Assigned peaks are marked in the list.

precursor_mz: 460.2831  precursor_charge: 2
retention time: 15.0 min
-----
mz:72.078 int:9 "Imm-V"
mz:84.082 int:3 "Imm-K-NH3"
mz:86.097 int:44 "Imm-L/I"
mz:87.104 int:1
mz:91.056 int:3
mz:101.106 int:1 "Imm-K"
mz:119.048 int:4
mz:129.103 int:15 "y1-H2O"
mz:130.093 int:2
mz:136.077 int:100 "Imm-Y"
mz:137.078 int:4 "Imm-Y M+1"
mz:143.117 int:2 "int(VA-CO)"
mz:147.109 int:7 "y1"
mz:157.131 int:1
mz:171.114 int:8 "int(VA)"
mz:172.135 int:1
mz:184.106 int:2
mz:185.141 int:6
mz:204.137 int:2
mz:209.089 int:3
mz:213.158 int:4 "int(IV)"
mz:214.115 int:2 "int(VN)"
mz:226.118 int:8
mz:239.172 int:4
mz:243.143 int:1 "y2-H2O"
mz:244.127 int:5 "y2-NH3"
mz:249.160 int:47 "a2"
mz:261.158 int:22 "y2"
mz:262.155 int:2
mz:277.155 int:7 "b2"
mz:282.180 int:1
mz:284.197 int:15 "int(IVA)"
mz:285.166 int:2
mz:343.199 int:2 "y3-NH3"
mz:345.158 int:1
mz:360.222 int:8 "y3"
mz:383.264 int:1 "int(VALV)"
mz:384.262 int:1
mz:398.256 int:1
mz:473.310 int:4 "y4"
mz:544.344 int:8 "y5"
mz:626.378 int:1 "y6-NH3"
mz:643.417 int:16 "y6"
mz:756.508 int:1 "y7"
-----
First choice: YIVALVNK (near certain, 99%)
Calculated mass: 918.5539 Da
Precursor mass error: -2.4 ppm
Cleavages seen: 7 of 7
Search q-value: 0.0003
Species: Apis mellifera
Precursor neutral mass: 918.552 Da
Residues whose order the peaks leave open: none

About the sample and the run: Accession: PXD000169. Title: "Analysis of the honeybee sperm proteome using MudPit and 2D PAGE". The sample under study is from Apis mellifera. Conditions of this sample: material: sperm; time: adult male, 2-3 weeks after emergence; method: MudPIT, strong cation exchange then C18, Agilent QTOF. Proteins were digested with trypsin.